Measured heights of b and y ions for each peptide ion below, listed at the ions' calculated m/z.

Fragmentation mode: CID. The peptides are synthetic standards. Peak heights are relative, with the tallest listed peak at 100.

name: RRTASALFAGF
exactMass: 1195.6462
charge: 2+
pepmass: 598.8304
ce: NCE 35
moz: [223.108, 286.667, 294.145, 313.210, 322.185, 378.727, 414.257, 441.213, 452.262, 485.294, 487.780, 516.291, 554.297, 572.326, 625.334, 643.363, 712.366, 756.448, 783.404, 884.451, 903.516, 974.553, 1031.574, 1040.552]
rel: [11, 2, 7, 10, 9, 22, 4, 7, 74, 11, 71, 100, 7, 5, 2, 5, 3, 10, 1, 2, 8, 2, 5, 4]
annotation: ["y2", "b5^2+", "y3", "b2", "b6^2+", "b7^2+", "b3", "y4", "b8^2+", "b4", "b9^2+", "b10^2+", "y5", "b5", "y6", "b6", "y7", "b7", "y8", "y9", "b8", "b9", "b10", "y10"]

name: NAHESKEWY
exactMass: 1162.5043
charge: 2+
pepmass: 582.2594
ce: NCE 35
moz: [182.081, 186.087, 270.114, 313.153, 323.146, 334.162, 368.160, 452.189, 489.719, 491.723, 497.203, 525.238, 539.221, 625.298, 667.316, 712.330, 796.358, 841.373, 978.432, 982.438, 1049.469]
rel: [2, 1, 1, 1, 5, 1, 6, 7, 100, 26, 1, 7, 3, 2, 4, 10, 8, 12, 5, 3, 1]
annotation: ["y1", "b2", "b5^2+", "y4^2+", "b3", "b6^2+", "y2", "b4", "y7^2+", "b8^2+", "y3", "y8^2+", "b5", "y4", "b6", "y5", "b7", "y6", "y7", "b8", "y8"]

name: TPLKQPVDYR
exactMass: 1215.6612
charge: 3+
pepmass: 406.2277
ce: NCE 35
moz: [175.119, 199.108, 227.108, 284.676, 312.192, 325.169, 333.203, 338.182, 382.737, 440.250, 440.287, 453.209, 453.246, 509.788, 521.782, 552.278, 558.314, 568.345, 649.330, 665.398, 764.466, 777.389, 879.493, 905.484]
rel: [4, 13, 8, 3, 9, 52, 14, 57, 50, 39, 39, 100, 100, 58, 1, 15, 59, 15, 20, 1, 1, 5, 1, 1]
annotation: ["y1", "b2", "y3^2+", "b5^2+", "b3", "y5^2+", "b6^2+", "y2", "b7^2+", "b8^2+", "b4", "y3", "y7^2+", "y8^2+", "b9^2+", "y4", "y9^2+", "b5", "y5", "b6", "b7", "y6", "b8", "y7"]

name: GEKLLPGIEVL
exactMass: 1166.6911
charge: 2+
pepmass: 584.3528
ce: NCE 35
moz: [187.071, 231.170, 315.166, 360.213, 428.250, 469.271, 473.297, 491.321, 518.805, 530.318, 541.334, 555.842, 627.371, 638.387, 695.409, 740.455, 808.493, 853.539, 937.535, 981.634, 1036.604]
rel: [1, 4, 2, 11, 6, 8, 1, 1, 46, 2, 100, 1, 97, 3, 1, 6, 29, 5, 14, 1, 5]
annotation: ["b2", "y2", "b3", "y3", "b4", "b9^2+", "y4", "y9^2+", "b10^2+", "y5", "b5", "y10^2+", "y6", "b6", "b7", "y7", "b8", "y8", "b9", "y9", "b10"]